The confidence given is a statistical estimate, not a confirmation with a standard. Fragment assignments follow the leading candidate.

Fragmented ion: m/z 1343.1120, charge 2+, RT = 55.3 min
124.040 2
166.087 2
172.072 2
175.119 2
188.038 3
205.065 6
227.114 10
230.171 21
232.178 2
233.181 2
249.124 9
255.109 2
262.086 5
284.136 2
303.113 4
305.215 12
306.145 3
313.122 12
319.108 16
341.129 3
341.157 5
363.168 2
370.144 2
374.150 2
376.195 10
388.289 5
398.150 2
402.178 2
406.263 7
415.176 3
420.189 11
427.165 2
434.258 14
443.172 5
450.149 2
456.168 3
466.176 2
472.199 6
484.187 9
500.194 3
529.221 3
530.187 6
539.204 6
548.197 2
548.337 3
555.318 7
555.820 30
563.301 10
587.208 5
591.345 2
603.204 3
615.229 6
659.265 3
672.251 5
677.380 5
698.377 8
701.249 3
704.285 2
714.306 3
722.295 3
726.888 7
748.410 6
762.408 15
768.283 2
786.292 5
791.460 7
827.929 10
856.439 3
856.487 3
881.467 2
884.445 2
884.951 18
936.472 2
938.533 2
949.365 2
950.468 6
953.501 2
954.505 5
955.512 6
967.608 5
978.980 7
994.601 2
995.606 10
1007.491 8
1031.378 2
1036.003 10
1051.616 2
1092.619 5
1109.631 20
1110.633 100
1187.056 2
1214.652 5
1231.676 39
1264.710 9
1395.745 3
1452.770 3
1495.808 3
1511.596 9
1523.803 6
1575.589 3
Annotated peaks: {"166.087": "y1", "313.122": "y2", "370.144": "y3", "427.165": "y4", "484.187": "y5", "615.229": "y6", "672.251": "y7", "786.292": "y9", "1031.378": "y12", "1575.589": "y18", "434.258": "b1", "563.301": "b2", "995.606": "b3", "1110.633": "b4", "1264.710": "b6", "1395.745": "b7", "1452.770": "b8", "1523.803": "b9", "856.439": "b11++", "884.951": "b12++", "950.468": "b13++", "978.980": "b14++", "1007.491": "b15++", "1036.003": "b16++", "1187.056": "b20++", "249.124": "y2-CH4SO", "306.145": "y3-CH4SO", "363.168": "y4-CH4SO", "420.189": "y5-CH4SO", "722.295": "y9-CH4SO", "1511.596": "y18-CH4SO", "1092.619": "b4-H2O", "406.263": "a1", "967.608": "a3", "1495.808": "a9", "172.072": "internal-GGG", "262.086": "internal-GGM[Oxidation]", "303.113": "internal-GGMG", "319.108": "internal-GGGM[Oxidation]", "677.380": "internal-EK[TMTpro]D", "305.215": "tag ion"}
Peptide: [TMTpro]-EEK[TMTpro]DPGMGAMGGMGGGMGGGM[Oxidation]F
ID confidence: 99%
Runners-up: nothing close
Modified residues: a TMTpro tag on the N-terminus, a TMTpro tag on K3 and oxidation on M21
Elemental formula: C98[13C]14H179N25[15N]4O36S5
Calculated monoisotopic mass: 2684.2022 Da
Matched intensity: 52%
Bond coverage: 20 of 21
Neutral mass: 2684.209 Da
Stretches of unproven order: P5-G6

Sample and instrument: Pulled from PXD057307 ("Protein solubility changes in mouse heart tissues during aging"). organism=Mus musculus. Recorded for this sample: material: heart tissue; fraction: 31. Protease: trypsin. The instrument was Q Exactive HF, and the fragmentation method was HCD.